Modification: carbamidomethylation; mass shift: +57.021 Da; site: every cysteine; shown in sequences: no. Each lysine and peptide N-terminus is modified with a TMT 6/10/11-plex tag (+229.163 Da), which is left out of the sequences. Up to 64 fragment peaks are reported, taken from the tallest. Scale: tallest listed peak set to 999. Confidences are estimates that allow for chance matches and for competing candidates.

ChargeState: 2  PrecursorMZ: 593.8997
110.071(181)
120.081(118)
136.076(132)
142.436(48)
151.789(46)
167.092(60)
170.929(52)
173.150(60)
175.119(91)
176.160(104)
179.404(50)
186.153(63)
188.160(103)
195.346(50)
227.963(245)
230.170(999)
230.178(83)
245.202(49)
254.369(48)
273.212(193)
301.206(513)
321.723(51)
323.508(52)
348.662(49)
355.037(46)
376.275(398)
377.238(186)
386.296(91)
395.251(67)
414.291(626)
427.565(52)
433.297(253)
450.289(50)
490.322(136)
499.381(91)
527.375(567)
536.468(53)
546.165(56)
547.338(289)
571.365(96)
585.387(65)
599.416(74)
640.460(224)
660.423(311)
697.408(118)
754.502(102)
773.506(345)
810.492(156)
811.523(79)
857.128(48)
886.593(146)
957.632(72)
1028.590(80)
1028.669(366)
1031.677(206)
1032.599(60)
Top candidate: ALLLNGK
Assignment confidence: low, 60%
Lower-ranked matches: AILINGK [low, 40%]
Peak labels under the best match: 376.275 (y(1)+); 433.297 (y(2)+); 547.338 (y(3)+); 660.423 (y(4)+); 773.506 (y(5)+); 886.593 (y(6)+); 301.206 (b(1)+); 414.291 (b(2)+); 527.375 (b(3)+); 640.460 (b(4)+); 754.502 (b(5)+); 811.523 (b(6)+); 273.212 (a(1)+); 386.296 (a(2)+); 499.381 (a(3)+); 585.387 (prec-NH3++); 230.170 (intact tag)

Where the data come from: Sample from Drosophila melanogaster. Recorded for this sample: material: embryos; time: 18-24 h after egg laying; extract: anti-HA immunoprecipitation; mixed conditions: BRWD3-HA IP and Oregon-R control IP, 3 replicates each. Proteins were cut into peptides with trypsin. MS instrument: Orbitrap Fusion | fragmentation: HCD.